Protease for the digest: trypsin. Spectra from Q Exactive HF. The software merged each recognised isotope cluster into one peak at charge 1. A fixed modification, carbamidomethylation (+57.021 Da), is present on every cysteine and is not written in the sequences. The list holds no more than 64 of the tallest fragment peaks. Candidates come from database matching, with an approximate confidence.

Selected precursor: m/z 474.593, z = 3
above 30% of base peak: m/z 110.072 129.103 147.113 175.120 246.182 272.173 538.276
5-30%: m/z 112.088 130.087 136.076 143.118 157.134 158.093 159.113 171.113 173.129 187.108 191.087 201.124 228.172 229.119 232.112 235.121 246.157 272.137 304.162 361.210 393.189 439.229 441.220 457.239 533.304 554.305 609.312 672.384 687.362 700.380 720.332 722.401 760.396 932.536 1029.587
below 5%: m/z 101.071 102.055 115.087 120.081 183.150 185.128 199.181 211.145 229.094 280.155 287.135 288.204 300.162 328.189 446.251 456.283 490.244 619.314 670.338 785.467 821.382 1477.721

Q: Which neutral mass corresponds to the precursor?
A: The m/z less the proton mass (1.00728), all multiplied by 3, is 1420.757 Da.

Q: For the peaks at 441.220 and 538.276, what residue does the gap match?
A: Gap: 97.056 | Match: proline (P) | Residue mass: 97.053

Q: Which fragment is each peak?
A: {"102.055": "imm. E", "110.072": "imm. H", "112.088": "imm. R-NH3", "158.093": "y1-NH3", "175.120": "y1", "287.135": "y2-NH3", "304.162": "y2", "393.189": "b4", "441.220": "y3", "490.244": "b5", "538.276": "y4", "609.312": "y5", "672.384": "a7", "700.380": "b7", "722.401": "y6", "932.536": "y8", "1029.587": "y9"}

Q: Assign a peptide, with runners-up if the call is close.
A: PGTHPPLLAPHER (very high, 99%)

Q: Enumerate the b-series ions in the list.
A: b4, b5 and b7.

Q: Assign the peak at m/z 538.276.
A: m/z 538.276 is y4: the last 4 residues (PHER), charge 1+.

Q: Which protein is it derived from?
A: Riboflavin biosynthesis protein (ribF, A0ABY3YY44), residues 64 to 76.

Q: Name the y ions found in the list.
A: y1, y2, y3, y4, y5, y6, y8 and y9.